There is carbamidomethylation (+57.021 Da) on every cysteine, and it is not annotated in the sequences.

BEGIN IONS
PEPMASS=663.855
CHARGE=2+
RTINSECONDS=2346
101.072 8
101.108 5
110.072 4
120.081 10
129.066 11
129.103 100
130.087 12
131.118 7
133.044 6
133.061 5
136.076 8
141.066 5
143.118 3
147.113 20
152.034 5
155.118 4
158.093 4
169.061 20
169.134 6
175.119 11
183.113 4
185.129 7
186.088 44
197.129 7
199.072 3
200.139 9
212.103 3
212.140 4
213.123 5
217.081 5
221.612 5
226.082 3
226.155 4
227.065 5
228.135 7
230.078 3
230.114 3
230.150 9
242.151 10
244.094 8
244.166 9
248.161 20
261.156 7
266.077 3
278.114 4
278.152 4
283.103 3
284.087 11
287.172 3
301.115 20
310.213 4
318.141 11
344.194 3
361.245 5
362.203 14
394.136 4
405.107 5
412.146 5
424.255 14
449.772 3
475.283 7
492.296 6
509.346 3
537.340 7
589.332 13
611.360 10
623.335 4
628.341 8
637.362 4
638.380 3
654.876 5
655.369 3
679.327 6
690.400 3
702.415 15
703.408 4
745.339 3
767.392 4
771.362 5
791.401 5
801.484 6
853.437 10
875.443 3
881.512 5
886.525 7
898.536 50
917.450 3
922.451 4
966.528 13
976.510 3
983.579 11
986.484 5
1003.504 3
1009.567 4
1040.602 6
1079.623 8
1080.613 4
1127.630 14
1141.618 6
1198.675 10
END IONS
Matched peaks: y1 147.11 | y2 261.16 | y3 362.20 | y4 475.28 | y5 589.33 | y6 702.42 | y7 801.48 | y8 898.54 | y8^2 449.77 | y10 1141.62 | b2 186.09 | b3 301.12 | y1-18 129.10 | y1-17 130.09 | y3-18 344.19 | y8-17 881.51 | y9-17 1009.57 | b2-17 169.06 | b3-18 283.10 | b3-17 284.09 | b4-17 412.15 | a2 158.09 | int(PVL) 310.21 | int(PVLN) 424.26 | int(PVLNI) 537.34 | immonium Q 101.07 | immonium K 101.11
Suggested sequence: GQN[+0.9840]QPVLNITNK 0.99
Intensity explained: 48%
Bond coverage: 10 of 11
Protein match: Carbamoyl-phosphate synthase [ammonia], mitochondrial (CPS1, P31327)
Position in protein: 317-328
Protein's organism: Homo sapiens
Order not fixed by the main ion series: G1-Q2

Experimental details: Organism(s): Homo sapiens. For digestion, trypsin was used. Which fragmentation method? HCD.